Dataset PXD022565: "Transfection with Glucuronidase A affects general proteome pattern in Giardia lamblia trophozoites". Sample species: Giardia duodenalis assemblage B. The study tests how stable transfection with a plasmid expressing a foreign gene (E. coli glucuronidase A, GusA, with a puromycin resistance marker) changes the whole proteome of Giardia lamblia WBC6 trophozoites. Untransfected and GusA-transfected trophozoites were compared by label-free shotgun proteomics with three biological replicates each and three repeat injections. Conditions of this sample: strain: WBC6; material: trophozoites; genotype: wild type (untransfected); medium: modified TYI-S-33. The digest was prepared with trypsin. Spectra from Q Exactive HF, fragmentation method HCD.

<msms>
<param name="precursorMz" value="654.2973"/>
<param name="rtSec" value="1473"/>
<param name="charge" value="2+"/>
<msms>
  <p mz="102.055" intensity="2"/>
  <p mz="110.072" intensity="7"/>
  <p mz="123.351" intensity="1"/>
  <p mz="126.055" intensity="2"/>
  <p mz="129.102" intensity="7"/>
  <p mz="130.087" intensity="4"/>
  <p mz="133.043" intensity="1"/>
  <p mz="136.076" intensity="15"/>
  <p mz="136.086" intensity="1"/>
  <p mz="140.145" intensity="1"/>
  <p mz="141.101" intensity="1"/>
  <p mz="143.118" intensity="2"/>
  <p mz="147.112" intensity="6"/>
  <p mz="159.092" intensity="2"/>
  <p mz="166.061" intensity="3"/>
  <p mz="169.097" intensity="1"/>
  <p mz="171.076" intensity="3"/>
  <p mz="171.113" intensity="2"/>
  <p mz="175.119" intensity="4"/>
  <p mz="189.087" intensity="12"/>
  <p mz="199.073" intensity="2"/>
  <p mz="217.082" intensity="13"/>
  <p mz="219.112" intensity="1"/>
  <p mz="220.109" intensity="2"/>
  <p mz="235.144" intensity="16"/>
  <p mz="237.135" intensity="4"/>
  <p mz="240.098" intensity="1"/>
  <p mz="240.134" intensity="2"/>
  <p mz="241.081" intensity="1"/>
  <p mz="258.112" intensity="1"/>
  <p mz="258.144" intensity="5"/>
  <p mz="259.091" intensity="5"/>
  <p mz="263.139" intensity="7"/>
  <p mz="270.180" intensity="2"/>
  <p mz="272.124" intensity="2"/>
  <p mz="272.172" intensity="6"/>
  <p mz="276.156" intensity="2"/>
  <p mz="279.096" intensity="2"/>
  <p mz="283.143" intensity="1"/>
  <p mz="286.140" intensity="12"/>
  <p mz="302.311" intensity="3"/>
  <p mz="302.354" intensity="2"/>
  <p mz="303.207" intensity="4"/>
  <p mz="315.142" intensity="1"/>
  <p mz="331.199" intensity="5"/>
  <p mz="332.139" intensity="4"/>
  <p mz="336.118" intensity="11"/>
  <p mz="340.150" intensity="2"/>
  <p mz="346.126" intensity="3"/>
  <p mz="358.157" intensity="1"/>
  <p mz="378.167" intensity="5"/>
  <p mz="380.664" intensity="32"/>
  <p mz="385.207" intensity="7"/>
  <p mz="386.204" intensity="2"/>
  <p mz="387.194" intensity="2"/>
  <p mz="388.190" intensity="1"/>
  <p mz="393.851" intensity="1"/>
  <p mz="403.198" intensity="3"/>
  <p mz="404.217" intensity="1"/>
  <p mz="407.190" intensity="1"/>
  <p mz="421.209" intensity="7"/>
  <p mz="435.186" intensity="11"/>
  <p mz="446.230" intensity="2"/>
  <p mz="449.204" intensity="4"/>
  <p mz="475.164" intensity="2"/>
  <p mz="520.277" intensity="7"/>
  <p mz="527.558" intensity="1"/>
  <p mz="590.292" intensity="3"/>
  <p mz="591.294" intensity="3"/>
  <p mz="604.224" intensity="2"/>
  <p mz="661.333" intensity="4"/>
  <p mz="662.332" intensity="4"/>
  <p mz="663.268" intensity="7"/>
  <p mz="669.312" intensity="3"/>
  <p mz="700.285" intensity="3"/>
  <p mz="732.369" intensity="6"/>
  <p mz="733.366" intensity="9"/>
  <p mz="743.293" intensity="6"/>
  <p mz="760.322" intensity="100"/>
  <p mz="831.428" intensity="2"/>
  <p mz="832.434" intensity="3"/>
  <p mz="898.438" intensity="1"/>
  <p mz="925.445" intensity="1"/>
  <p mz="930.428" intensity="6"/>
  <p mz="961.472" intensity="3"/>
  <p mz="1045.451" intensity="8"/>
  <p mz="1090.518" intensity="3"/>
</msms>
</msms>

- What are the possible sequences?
  VYDGIPPC(+57.02)C(+57.02)AR - very strong, 99%

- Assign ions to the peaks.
  y6 = 760.322, y6++ = 380.664, a2 = 235.144, imm. Y = 136.076, internal DGI = 286.140, internal YDG = 336.118, b4 = 435.186, y9 = 1045.451, b2 = 263.139, y5 = 663.268, y8 = 930.428, y6-NH3 = 743.293, b3 = 378.167, y5++ = 332.139, internal YDGI = 449.204, y1 = 175.119, internal GI = 171.113, internal YD = 279.096, internal GI-CO = 143.118, imm. C(cam) = 133.043, a4 = 407.190
Likely co-fragmented peptide: SEEEVAAWQEK (2+), giving y1 = 147.112, b2 = 217.082, y2 = 276.156, b3 = 346.126, b4 = 475.164, y4 = 590.292, y5 = 661.333, y6 = 732.369